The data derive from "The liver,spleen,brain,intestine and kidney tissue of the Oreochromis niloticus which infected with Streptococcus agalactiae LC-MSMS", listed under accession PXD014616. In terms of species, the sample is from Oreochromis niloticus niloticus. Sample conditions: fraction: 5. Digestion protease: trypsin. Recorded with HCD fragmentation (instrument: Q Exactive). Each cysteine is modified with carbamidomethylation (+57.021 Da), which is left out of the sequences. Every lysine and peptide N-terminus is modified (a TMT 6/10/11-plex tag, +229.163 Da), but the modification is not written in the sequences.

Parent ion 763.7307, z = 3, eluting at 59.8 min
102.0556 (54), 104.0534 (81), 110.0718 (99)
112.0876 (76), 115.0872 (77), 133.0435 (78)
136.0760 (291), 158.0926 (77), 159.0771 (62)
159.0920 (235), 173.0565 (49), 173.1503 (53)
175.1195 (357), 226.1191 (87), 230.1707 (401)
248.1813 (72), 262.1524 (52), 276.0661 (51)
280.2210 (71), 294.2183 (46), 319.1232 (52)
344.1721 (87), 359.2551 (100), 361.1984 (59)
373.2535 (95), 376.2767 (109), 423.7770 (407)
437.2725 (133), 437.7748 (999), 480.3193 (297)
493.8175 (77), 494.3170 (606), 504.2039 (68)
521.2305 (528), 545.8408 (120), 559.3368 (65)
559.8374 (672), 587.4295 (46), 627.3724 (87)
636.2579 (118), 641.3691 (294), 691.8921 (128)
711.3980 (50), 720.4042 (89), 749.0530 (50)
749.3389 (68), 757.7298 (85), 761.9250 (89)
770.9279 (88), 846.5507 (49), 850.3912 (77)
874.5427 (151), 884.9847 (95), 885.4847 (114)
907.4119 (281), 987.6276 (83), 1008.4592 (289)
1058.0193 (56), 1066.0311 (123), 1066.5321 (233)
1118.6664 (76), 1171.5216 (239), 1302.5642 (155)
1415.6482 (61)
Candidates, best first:
  KGTEIMYTGTIDCWR: 99%
Modified residues: only the fixed ones | Formula: C95[13C]8H163N23[15N]2O29S2 | Calculated mass: 2288.1699 Da | Precursor mass error: +0.2 ppm | Species: Oreochromis niloticus | Neutral mass: 2288.170 Da
Ions assigned: b4++ = 437.7748, b6++ = 559.8374, b5++ = 494.3170, y3 = 521.2305, tag ion = 230.1707, y1 = 175.1195, b7++ = 641.3691, Imm-Y = 136.0760, y8 = 1008.4592, y7 = 907.4119, y9 = 1171.5216, Imm-W = 159.0920, y10 = 1302.5642, b4 = 874.5427, b8++ = 691.8921, y4 = 636.2579, b12++ isotope = 885.4847, b12++ = 884.9847, b3++ = 373.2535, b9++ = 720.4042, b10-H2O++ = 761.9250, b10++ = 770.9279, y2-NH3 = 344.1721, precursor-H2O+++ = 757.7298, b5 = 987.6276, Imm-M = 104.0534, Imm-C(cam) = 133.0435, y1-NH3 = 158.0926, y6 = 850.3912, Imm-R-NH3 = 112.0876, b6 = 1118.6664, y5 = 749.3389, y3-NH3 = 504.2039, internal-GT = 159.0771, y11 = 1415.6482, y2 = 361.1984, Imm-E = 102.0556, internal-DC = 276.0661, b9-H2O++ = 711.3980, a4 = 846.5507, b1++ = 294.2183, b1 = 587.4295